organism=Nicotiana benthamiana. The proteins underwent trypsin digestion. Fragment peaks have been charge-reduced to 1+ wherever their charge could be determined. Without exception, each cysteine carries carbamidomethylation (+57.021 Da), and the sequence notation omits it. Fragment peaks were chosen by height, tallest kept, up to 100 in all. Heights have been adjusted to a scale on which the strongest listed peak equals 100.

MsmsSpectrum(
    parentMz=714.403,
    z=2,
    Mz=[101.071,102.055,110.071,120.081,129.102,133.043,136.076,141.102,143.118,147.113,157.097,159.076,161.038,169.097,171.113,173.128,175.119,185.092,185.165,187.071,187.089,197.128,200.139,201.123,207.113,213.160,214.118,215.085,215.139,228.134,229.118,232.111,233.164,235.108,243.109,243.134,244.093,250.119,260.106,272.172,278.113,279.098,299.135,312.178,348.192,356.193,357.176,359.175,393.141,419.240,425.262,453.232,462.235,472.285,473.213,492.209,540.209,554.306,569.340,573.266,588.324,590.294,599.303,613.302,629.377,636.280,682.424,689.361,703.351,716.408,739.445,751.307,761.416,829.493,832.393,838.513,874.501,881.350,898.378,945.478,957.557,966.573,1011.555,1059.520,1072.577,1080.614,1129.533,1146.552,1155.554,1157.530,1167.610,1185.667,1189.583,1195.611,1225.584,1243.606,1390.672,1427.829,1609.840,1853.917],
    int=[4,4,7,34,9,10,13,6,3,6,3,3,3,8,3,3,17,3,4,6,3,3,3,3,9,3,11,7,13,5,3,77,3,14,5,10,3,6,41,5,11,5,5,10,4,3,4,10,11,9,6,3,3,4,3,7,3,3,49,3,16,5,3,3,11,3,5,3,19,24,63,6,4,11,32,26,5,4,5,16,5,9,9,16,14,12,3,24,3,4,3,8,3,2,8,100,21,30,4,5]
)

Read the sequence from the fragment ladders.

Precursor: m/z 714.403; charge: 2+; neutral mass: 1426.791 Da.

From a start of water plus a proton (19.018), the y ions read from the C-terminal end:
y1 175.119: +156.101 = R
y 472.285: +297.166 = an unassigned stretch
y 569.340: +97.055 = P
y 682.424: +113.084 = L/I
y 739.445: +57.021 = G
y 838.513: +99.068 = V
y 966.573: +128.060 = Q
y 1080.614: +114.041 = N
Subtract the last y ion from the whole peptide (MH+): 347.18 = an unassigned stretch

Start at 1.007 (a proton) and follow the b series from the N-terminus:
b2 235.108: +234.101 = perhaps A + Y, or F + S, or H + P (order unknown)
b3 348.192: +113.084 = L/I
b4 462.235: +114.043 = N
b5 590.294: +128.059 = Q
b6 689.361: +99.067 = V

These singly charged ions give only part of the sequence: [234.101 Da]LNQVGLP[297.166 Da]R. Leu and Ile weigh the same, so both are written L.

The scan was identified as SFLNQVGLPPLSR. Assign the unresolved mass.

234.101 Da is SF, whose residues add up to 234.100.
297.166 Da is PLS, whose residues add up to 297.169.
The whole peptide comes to 1426.793 Da, against 1426.791 measured.

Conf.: 99%
Fragment assignments:
101.071  imm(Q)
120.081  imm(F)
175.119  y1+
207.113  a2+
235.108  b2+
348.192  b3+
356.193  internal LNQ
462.235  b4+
472.285  y4+
569.340  y5+
573.266  b5-NH3+
590.294  b5+
682.424  y6+
689.361  b6+
739.445  y7+
838.513  y8+
966.573  y9+
1080.614  y10+